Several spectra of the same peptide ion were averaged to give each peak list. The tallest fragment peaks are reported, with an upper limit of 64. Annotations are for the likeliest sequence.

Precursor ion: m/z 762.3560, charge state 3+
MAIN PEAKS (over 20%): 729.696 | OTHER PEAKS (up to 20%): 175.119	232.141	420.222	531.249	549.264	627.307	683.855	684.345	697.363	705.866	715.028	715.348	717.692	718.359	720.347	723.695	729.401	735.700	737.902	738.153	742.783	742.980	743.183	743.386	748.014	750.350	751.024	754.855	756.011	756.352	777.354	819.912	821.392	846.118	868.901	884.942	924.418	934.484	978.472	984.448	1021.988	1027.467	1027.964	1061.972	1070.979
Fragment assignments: 175.12 y(1), 232.14 b(1), 420.22 b(3), 531.25 b(4)-H2O, 549.26 b(4), 627.31 b(11)-H3PO4++, 683.86 b(12)-H3PO4++, 705.87 y(13)-H3PO4++, 720.35 y(6), 729.70 prec-H3PO4+++, 754.86 y(13)++, 756.35 prec-H2O+++, 777.35 b(6), 819.91 y(15)-H3PO4++, 821.39 y(7), 868.90 y(15)++, 924.42 y(16)-H2O++, 934.48 y(8), 978.47 y(18)-H3PO4++, 1027.47 y(18)++, 1027.96 y(18)++ M+1
Peptide matches:
  [iTRAQ4plex]-SSTEPMPPRGS[Phospho]LTGVQTC[Carbamidomethyl]R - 0.90
Molecular formula: C87[13C]3H154N28[15N]O34PS2 | Calculated monoisotopic mass: 2284.0463 Da | Cleavages seen: 8 of 18 | Order not fixed by the main ion series: S2-T3, P5-M6, P7-S11, G14-C18

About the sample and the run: The analysed material came from Mus musculus. Precursor fragmentation: HCD.